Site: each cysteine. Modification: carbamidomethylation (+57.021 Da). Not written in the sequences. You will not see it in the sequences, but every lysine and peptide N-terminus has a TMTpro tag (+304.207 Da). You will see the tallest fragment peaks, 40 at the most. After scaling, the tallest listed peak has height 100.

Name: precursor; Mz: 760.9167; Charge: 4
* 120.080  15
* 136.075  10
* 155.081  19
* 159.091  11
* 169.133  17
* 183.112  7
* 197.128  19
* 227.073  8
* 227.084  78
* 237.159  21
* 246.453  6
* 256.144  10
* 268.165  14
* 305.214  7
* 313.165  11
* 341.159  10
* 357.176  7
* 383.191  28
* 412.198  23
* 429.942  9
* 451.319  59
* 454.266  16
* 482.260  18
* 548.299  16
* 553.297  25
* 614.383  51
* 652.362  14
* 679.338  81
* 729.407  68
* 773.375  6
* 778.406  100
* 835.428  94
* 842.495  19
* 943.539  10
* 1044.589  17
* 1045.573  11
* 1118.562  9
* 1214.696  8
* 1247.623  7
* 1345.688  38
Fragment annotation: y1 at 451.319, y2 at 614.383, y3 at 729.407, y4 at 842.495, y5 at 943.539, y6 at 1044.589, y8 at 1214.696, b2 at 548.299, b3 at 679.338, b4 at 778.406, b5 at 835.428, b7 at 1118.562, b9 at 1345.688, GP internal at 155.081, VP-CO internal at 169.133, VP internal at 197.128, PVA internal at 268.165, GPW internal at 341.159, ADVA internal at 357.176, PVAD internal at 383.191, PWQ internal at 412.198, PVADV internal at 482.260, PVADVA internal at 553.297, imm. Y at 136.075, imm. W at 159.091, whole tag at 305.214
Possible identities:
1) DQMVGPWQVPVADVAVTTLDYK [0.99]
PTMs: only the fixed ones
Chemical formula: C126[13C]14H220N28[15N]4O40S
Precursor error: +4.6 ppm
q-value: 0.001

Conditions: Proteins were subjected to digestion with trypsin. Instrument: Orbitrap Exploris 480. Peaks come from MaxQuant's processed lists, in which most multiply charged fragments are given as 1+.